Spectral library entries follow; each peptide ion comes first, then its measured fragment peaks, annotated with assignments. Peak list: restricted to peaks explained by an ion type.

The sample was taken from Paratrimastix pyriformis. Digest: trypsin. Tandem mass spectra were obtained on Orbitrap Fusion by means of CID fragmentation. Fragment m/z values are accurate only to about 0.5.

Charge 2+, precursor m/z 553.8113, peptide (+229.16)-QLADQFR
175.12:5 y1+
305.17:4 y2-NH3+
330.29:5 a1+
358.26:14 b1+
432.23:7 y3-H2O+
450.20:88 y3+
471.31:11 b2+
542.29:13 b3+
544.71:12 precursor-H2O++
565.19:3 y4+
636.20:8 y5+
657.32:100 b4+
658.41:8 b4+ isotope
749.37:15 y6+
785.41:18 b5+
932.50:9 b6+
Conf.: 99%

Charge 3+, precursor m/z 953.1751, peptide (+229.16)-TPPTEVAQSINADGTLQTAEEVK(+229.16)
376.31:79 y1+
377.29:11 y1+ isotope
475.35:18 y2+
604.29:100 y3+
716.29:65 y4-NH3+
720.14:26 b12++
733.52:40 y4+
734.67:11 y4+ isotope
787.34:55 y5-NH3+
804.37:20 y5+
806.00:36 b14++
847.45:13 b15-H2O++
854.55:23 b6+
888.47:11 y6-NH3+
904.19:34 b16-H2O++
905.38:36 y6+
907.60:30 b7-H2O+
925.41:15 b7+
1033.66:14 y7+
1053.63:21 b8+
Conf.: 99%

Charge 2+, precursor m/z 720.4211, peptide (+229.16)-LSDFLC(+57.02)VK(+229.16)
315.33:8 a1+
343.33:14 b1+
376.27:27 y1+
430.30:7 b2+
448.34:4 y5++
475.29:11 y2+
527.40:3 b3-H2O+
545.29:100 b3+
546.32:8 b3+ isotope
635.43:30 y3+
692.33:17 b4+
711.42:27 precursor-H2O++
748.56:20 y4+
777.49:3 a5+
805.41:18 b5+
895.66:100 y5+
937.51:4 a6+
965.63:20 b6+
992.46:3 y6-H2O+
1010.55:11 y6+
1036.52:2 a7+
1064.54:16 b7+
1065.51:2 b7+ isotope
1097.78:39 y7+
Conf.: 99%

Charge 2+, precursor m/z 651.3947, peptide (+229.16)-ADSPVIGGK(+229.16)
301.33:11 b1+
376.28:7 y1+
416.25:100 b2+
417.23:4 b2+ isotope
433.33:9 y2+
434.33:2 y2+ isotope
475.26:7 a3+
490.30:45 y3+
491.35:2 y3+ isotope
503.24:31 b3+
504.21:2 b3+ isotope
600.31:1 b4+
603.33:25 y4+
604.36:3 y4+ isotope
642.34:25 precursor-H2O++
671.32:7 a5+
699.32:21 b5+
700.47:2 b5+ isotope
702.41:6 y5+
784.38:4 a6+
799.49:51 y6+
812.42:27 b6+
868.48:3 y7-H2O+
886.63:100 y7+
926.46:5 b8+
1001.55:17 y8+
1002.60:1 y8+ isotope
Conf.: 99%

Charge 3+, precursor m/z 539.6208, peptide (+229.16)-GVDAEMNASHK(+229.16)
257.34:20 y2++
336.26:7 y4++
376.26:30 y1+
377.25:7 y1+ isotope
458.83:7 y6++
473.32:17 a3+
501.41:5 b3+
509.28:14 b8++
513.30:41 y2+
514.40:9 y2+ isotope
533.60:100 precursor-H2O+++
558.80:4 y8++
600.30:11 y3+
621.14:14 b10++
657.30:10 y10-NH3++ or y10-H2O++
671.38:15 y4+
672.49:5 y4+ isotope
701.36:18 b5+
946.48:4 b7+
1104.64:6 b9+
Conf.: 99%